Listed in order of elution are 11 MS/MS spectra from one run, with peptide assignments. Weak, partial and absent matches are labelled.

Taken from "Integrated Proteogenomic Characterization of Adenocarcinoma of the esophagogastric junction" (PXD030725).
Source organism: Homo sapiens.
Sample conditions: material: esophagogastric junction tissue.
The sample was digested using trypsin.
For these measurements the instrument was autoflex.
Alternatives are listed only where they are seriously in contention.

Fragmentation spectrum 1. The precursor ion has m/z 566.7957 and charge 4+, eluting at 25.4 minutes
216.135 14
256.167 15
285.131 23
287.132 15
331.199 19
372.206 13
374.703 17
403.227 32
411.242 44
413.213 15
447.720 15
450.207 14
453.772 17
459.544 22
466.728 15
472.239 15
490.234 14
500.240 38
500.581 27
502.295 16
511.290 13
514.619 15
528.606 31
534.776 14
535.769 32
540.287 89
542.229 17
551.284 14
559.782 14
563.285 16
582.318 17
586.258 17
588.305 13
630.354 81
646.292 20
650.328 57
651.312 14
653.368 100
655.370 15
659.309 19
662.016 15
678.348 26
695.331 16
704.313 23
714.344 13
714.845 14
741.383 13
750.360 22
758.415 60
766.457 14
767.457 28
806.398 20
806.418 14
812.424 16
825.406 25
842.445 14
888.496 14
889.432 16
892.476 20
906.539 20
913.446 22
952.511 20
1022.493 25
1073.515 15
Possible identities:
1. HFVDSHHQKPVN(deam)AIIEHVR: probable
PTMs: deamidation on N12
Protein: Staphylococcal nuclease domain-containing protein 1 (SND1, Q7KZF4)
Annotated peaks: 411.242 (y3); 540.287 (y4); 653.368 (y5); 766.457 (y6); 952.511 (y8); 514.619 (y13+++); 285.131 (b2); 586.258 (b5); 714.344 (b12++); 500.240 (b13+++); 806.398 (b14++); 630.354 (y11-NH3++); 714.845 (b12++ isotope)

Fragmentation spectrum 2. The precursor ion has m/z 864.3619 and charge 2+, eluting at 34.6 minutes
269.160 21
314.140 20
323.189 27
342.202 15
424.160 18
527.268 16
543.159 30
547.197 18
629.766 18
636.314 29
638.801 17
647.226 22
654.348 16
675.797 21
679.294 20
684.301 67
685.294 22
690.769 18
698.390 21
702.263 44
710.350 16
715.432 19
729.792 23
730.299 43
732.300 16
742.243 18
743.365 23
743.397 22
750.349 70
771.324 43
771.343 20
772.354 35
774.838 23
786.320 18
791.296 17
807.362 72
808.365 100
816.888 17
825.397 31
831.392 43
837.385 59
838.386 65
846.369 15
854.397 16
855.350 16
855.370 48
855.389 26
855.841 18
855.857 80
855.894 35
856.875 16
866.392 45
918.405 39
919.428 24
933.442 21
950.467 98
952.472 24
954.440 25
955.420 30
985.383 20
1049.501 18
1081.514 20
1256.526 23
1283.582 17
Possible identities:
1. ADSN(deam)GNSMLSNQDAFR: possible
2. ADSNGN(deam)SMLSNQDAFR: unlikely
The site of the modification is ambiguous.
Protein: Differentially expressed in FDCP 6 homolog (DEF6, Q9H4E7)
Annotated peaks (top candidate): 636.314 (y5); 750.349 (y6); 837.385 (y7); 950.467 (y8); 1081.514 (y9); 771.343 (y14++); 647.226 (b7); 933.442 (y8-NH3); 543.159 (b6-NH3); 855.370 (p-H2O++); 855.857 (p-NH3++)

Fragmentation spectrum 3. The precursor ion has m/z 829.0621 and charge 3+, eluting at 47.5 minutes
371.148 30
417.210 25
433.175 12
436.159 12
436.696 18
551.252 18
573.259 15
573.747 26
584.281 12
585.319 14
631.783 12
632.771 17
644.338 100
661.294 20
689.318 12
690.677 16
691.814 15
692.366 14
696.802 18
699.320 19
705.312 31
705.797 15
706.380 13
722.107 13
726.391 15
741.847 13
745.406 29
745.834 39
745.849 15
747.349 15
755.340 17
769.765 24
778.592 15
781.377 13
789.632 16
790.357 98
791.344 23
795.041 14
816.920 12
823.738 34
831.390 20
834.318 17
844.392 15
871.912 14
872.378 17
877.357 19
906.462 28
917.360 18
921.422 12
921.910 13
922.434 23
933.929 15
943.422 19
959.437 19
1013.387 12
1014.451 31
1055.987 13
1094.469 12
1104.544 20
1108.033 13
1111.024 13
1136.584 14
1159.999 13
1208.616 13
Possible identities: unassigned

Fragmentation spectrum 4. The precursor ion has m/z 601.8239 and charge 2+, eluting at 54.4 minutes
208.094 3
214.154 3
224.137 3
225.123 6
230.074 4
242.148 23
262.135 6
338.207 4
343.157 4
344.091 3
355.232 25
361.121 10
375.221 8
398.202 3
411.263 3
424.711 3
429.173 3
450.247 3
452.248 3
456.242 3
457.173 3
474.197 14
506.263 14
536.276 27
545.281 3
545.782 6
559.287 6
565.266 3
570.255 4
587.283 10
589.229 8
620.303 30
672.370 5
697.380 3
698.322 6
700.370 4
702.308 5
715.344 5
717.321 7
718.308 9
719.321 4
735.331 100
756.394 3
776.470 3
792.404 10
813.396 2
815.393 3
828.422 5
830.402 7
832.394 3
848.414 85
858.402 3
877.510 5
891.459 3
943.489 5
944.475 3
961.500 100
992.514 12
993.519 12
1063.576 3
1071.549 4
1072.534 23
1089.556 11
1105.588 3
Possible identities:
1. IQLIN(deam)NMLDK: confident
PTMs: deamidation on N5
Protein: Phosphoglycerate kinase 1 (PGK1, P00558)
Annotated peaks: 262.135 (y2); 375.221 (y3); 506.263 (y4); 620.303 (y5); 735.331 (y6); 848.414 (y7); 424.711 (y7++); 961.500 (y8); 1089.556 (y9); 545.281 (y9++); 242.148 (b2); 355.232 (b3); 697.380 (b6); 828.422 (b7); 717.321 (y6-H2O); 718.308 (y6-NH3); 830.402 (y7-H2O); 943.489 (y8-H2O); 944.475 (y8-NH3); 1071.549 (y9-H2O); 1072.534 (y9-NH3); 536.276 (y9-H2O++); 224.137 (b2-H2O); 225.123 (b2-NH3); 338.207 (b3-NH3); 214.154 (a2); 230.074 (int(N(deam)N)); 343.157 (int(IN(deam)N)); 456.242 (int(LIN(deam)N)); 474.197 (int(IN(deam)NM))

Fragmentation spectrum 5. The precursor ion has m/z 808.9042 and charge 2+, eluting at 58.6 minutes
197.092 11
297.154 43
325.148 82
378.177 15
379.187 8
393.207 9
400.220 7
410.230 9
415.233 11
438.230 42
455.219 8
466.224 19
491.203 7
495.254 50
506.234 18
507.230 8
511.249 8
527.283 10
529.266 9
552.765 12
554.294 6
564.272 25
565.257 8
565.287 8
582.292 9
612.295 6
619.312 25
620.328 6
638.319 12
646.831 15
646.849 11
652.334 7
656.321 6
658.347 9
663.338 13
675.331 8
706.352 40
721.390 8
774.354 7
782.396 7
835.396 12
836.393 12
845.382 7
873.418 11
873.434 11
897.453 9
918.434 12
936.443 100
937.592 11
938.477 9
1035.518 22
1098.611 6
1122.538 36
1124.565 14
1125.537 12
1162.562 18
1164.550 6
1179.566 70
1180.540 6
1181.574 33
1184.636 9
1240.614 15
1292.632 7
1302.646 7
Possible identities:
1. VN(-nh3)QIGSVTESIQAC(cam)K: unlikely
2. VN(-nh3)QIGSVTESLQAC(cam)K: unlikely
3. VNQ(-nh3)IGSVTESIQAC(cam)K: unlikely
Annotated peaks (top candidate): 378.177 (y3); 506.234 (y4); 619.312 (y5); 706.352 (y6); 835.396 (y7); 936.443 (y8); 1035.518 (y9); 1122.538 (y10); 1179.566 (y11); 1292.632 (y12); 646.831 (y12++); 197.092 (b2); 325.148 (b3); 438.230 (b4); 495.254 (b5); 582.292 (b6); 782.396 (b8); 918.434 (y8-H2O); 552.765 (y10-H2O++); 1162.562 (y11-NH3); 638.319 (y12-NH3++); 564.272 (b6-H2O); 565.257 (b6-NH3); 663.338 (b7-H2O); 297.154 (a3); 554.294 (a6); 400.220 (int(SIQA)); 836.393 (y7 isotope)

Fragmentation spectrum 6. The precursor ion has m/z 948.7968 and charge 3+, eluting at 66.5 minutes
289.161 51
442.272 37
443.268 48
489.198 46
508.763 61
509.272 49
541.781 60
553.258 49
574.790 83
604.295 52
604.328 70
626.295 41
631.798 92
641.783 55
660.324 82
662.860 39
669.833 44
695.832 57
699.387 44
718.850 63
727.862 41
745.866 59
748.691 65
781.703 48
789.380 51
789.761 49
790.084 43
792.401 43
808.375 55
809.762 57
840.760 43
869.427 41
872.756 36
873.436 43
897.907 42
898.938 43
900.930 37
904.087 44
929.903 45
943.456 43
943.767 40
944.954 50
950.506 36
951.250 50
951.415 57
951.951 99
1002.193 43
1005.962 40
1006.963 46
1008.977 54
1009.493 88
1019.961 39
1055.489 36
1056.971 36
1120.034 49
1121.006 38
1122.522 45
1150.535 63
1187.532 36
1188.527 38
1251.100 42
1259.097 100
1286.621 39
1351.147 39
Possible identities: none found

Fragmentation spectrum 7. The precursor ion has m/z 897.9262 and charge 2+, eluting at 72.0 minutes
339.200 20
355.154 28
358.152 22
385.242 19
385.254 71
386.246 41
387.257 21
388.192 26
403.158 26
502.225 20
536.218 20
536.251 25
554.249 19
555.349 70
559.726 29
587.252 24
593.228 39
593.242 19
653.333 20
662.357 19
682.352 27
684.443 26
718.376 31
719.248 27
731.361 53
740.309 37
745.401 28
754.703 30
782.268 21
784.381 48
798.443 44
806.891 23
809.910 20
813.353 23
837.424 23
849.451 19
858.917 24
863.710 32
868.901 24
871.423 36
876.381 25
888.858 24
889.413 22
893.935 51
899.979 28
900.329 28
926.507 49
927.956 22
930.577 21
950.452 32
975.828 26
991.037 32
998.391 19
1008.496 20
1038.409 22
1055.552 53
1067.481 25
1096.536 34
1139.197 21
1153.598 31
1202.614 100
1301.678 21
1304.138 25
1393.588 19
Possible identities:
1. DAFC(cam)VFEQN(deam)QGLPLR: likely
2. DAFC(cam)VFEQNQ(deam)GLPLR: unlikely
The site of the modification is ambiguous.
Protein: Amine oxidase [copper-containing] 3 (AOC3, Q16853)
Annotated peaks (top candidate): 385.254 (y3); 798.443 (y7); 926.507 (y8); 1055.552 (y9); 1202.614 (y10); 1301.678 (y11); 731.361 (y12++); 593.242 (b5); 740.309 (b6); 1393.588 (b12-NH3); 889.413 (p-NH3++); 536.218 (int(C(cam)VFE))

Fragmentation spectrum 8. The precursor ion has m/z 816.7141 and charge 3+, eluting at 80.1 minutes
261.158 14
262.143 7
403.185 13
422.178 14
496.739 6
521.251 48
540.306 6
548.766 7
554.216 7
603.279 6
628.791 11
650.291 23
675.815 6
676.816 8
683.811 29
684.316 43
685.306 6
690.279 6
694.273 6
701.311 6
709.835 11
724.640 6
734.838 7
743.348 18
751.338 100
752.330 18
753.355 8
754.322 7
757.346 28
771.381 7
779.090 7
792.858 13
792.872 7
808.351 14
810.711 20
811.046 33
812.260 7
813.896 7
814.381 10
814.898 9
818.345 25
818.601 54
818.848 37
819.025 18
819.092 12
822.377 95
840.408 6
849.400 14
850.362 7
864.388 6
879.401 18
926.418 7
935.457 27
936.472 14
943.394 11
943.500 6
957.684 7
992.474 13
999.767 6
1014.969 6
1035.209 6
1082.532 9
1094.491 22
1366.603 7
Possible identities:
1. IFYPH(cam)NFFDQFLATEVC(cam)SR: unlikely
Annotated peaks: 422.178 (y3); 521.251 (y4); 650.291 (y5); 751.338 (y6); 822.377 (y7); 935.457 (y8); 1082.532 (y9); 1094.491 (y17++); 261.158 (b2); 1366.603 (b10); 683.811 (b10++); 757.346 (b11++); 813.896 (b12++); 849.400 (b13++); 403.185 (y7-NH3++); 840.408 (b13-H2O++); 810.711 (p-H2O+++); 811.046 (p-NH3+++); 684.316 (b10++ isotope)

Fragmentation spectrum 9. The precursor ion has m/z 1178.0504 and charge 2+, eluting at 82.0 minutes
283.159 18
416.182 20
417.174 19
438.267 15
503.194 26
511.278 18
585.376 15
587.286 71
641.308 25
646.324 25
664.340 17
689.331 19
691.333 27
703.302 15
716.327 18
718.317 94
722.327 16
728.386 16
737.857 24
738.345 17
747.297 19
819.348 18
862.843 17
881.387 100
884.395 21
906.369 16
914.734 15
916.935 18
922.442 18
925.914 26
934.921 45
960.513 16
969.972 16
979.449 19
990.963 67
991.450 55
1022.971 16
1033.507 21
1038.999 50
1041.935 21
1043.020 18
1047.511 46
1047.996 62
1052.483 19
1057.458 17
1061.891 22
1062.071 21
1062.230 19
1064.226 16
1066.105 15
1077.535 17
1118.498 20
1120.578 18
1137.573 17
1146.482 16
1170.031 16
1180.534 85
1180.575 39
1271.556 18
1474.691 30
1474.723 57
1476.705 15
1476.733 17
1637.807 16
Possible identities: no peptide assigned

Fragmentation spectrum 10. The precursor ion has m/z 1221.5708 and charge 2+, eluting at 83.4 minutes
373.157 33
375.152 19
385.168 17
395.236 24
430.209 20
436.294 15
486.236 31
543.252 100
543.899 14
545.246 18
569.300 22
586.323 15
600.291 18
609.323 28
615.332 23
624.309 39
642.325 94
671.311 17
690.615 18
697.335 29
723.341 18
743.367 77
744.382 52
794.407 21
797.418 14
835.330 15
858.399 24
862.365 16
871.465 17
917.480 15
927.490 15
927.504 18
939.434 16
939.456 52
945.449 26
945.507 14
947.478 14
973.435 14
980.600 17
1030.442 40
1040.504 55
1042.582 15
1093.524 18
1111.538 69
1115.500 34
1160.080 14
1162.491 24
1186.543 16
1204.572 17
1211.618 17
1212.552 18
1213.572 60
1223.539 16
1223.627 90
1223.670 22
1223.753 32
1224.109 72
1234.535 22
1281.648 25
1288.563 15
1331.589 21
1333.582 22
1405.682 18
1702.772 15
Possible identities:
1. (+26)-VSC(cam)LGVTDDGMAVATGSWDSFLK: probable
PTMs: an acetaldehyde adduct on the N-terminus and carbamidomethylation on C3
Annotated peaks: 609.323 (y5); 939.456 (y8); 1040.504 (y9); 1111.538 (y10); 1281.648 (y12); 1115.500 (y21++); 373.157 (b3); 486.236 (b4); 543.252 (b5); 642.325 (b6); 743.367 (b7); 858.399 (b8); 973.435 (b9); 1030.442 (b10); 1331.589 (b13); 1093.524 (y10-H2O); 624.309 (b6-H2O); 1212.552 (p-H2O++); 430.209 (int(C(cam)LGV))

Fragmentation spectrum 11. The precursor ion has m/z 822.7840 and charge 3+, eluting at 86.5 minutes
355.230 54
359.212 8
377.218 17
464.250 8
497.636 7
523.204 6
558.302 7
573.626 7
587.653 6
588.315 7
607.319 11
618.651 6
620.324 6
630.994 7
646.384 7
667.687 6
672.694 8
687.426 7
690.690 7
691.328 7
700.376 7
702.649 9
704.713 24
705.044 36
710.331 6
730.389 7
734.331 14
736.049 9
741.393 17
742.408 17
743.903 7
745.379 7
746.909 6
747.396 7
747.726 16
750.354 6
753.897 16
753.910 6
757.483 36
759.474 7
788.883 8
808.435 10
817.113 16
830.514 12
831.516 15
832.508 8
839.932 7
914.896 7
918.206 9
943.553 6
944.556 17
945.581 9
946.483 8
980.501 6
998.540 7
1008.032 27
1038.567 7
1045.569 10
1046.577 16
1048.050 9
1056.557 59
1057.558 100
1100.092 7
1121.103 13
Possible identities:
1. LLQPPAPIMPLDTNWPLLTVSK plus a sodium ion in place of a proton (+21.982 Da), site not determined: possible
Annotated peaks: 757.483 (y7); 943.553 (y8); 1008.032 (y18++); 1056.557 (y19++); 747.396 (y20+++); 355.230 (b3); 830.514 (b8); 1048.050 (y19-NH3++); 817.113 (p-NH3+++); 747.726 (y20+++ isotope)